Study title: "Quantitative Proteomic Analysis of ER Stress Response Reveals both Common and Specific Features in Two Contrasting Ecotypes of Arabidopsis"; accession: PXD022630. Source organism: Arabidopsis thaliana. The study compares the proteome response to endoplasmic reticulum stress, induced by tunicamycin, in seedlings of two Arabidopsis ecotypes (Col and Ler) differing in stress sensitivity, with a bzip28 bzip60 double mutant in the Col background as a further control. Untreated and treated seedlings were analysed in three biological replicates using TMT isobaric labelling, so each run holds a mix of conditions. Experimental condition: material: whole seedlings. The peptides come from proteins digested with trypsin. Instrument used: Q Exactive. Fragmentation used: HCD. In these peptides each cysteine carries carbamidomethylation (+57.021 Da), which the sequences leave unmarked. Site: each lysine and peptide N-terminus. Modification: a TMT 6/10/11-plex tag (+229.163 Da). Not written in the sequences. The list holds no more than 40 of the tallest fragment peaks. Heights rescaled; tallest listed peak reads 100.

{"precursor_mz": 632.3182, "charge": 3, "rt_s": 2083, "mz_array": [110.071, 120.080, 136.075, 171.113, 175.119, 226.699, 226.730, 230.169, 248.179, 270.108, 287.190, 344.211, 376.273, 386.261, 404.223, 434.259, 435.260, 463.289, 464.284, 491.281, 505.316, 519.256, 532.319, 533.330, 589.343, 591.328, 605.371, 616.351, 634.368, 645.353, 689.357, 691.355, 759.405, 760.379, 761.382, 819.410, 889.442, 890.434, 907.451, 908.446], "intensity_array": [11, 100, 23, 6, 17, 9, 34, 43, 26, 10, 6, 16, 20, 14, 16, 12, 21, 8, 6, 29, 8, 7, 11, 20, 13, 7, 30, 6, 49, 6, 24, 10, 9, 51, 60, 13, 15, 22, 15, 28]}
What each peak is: 175.119 -> y1; 404.223 -> y3; 519.256 -> y4; 689.357 -> y6; 889.442 -> y8; 344.211 -> b1; 491.281 -> b2; 645.353 -> b4; 760.379 -> b5; 907.451 -> b6; 890.434 -> b6-NH3; 463.289 -> a2; 270.108 -> internal PGD; 120.080 -> F immonium; 230.169 -> whole tag
Candidate sequences:
- NFPGDFVAEGLDQTR (high)
PTMs: only the fixed ones; Monoisotopic mass: 1893.9424 Da; Matched intensity: 46%; Backbone bonds with an ion: 10 of 14; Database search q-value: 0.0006; Order not shown by the fragments: P3-G4, A8-E9, G10-L11, Q13-T14